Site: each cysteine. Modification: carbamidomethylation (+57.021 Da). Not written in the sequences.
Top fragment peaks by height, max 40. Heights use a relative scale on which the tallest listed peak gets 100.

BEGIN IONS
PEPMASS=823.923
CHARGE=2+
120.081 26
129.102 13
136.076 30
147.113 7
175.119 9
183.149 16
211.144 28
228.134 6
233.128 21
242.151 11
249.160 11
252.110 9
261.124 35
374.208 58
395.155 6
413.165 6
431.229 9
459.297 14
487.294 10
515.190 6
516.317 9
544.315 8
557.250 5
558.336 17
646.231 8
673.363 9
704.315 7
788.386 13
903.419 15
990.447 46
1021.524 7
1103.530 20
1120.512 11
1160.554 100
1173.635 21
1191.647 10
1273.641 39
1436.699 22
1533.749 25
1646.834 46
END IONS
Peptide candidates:
- LPYIGLSDDDALQAR: 0.99
Theoretical neutral mass: 1645.8312 Da | Bonds covered: 13 of 14 | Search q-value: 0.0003 | Measured neutral mass: 1645.831 Da
Identified fragments: 1160.554 -> b11 | 374.208 -> b3 | 1646.834 -> precursor | 990.447 -> y9 | 1273.641 -> b12 | 261.124 -> internal-PY | 136.076 -> imm(Y) | 211.144 -> b2 | 1533.749 -> y14 | 1436.699 -> y13 | 233.128 -> internal-PY-CO | 1103.530 -> y10 | 558.336 -> y5 | 183.149 -> a2 | 903.419 -> y8 | 459.297 -> a4 | 788.386 -> y7 | 242.151 -> internal-LQ | 487.294 -> b4 | 673.363 -> y6 | 516.317 -> a5 | 431.229 -> internal-PYIG | 175.119 -> y1 | 544.315 -> b5

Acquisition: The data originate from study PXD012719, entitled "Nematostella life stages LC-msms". Organism: Nematostella vectensis. enzyme=trypsin. Mass spectrometer: Q Exactive. These are deconvoluted peaks, so an ion of higher charge, the precursor included, can appear at its 1+ m/z.